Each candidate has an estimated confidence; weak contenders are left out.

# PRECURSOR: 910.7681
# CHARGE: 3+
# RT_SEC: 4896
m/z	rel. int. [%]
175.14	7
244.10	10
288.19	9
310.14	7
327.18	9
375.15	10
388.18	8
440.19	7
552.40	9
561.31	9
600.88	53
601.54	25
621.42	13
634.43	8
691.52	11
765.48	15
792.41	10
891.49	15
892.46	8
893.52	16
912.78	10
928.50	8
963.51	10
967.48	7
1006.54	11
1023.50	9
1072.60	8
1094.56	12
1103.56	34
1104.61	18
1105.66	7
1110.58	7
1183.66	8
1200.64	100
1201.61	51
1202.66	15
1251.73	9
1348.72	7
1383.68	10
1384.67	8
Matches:
1) FSKEEVDQMFAAFPPDVTGNLD(-h2o)YK, leaning, 80%
2) FSKEEVDQMFAAFPPDVT(-h2o)GNLDYK, doubtful, 5%
Precursor neutral mass: 2729.282 Da
Fragment matches (first sequence): 1200.64 is y11, 600.88 is y11(2+), 1201.61 is y11 M+1, 1103.56 is y10, 1104.61 is y10 M+1, 891.49 is y8, 621.42 is b5 or b10(2+), 1094.56 is b9, 1006.54 is y9, 691.52 is y6, 792.41 is y7, 963.51 is b8, 1383.68 is b12, 552.40 is y10(2+), 1384.67 is b12 M+1, 892.46 is y8 M+1, 634.43 is y5, 1183.66 is y11-NH3, 310.14 is y2

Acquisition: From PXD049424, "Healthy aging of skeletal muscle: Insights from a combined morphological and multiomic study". Source organism: Homo sapiens. Sample details: material: skeletal muscle biopsy; clinical group: healthy (no neuromuscular disorder); extract: whole tissue protein lysate, tryptic digest. The digesting enzyme was trypsin. Which instrument and fragmentation? Orbitrap Fusion Lumos and HCD. Fragment masses are of low resolution, good to about 0.5 m/z.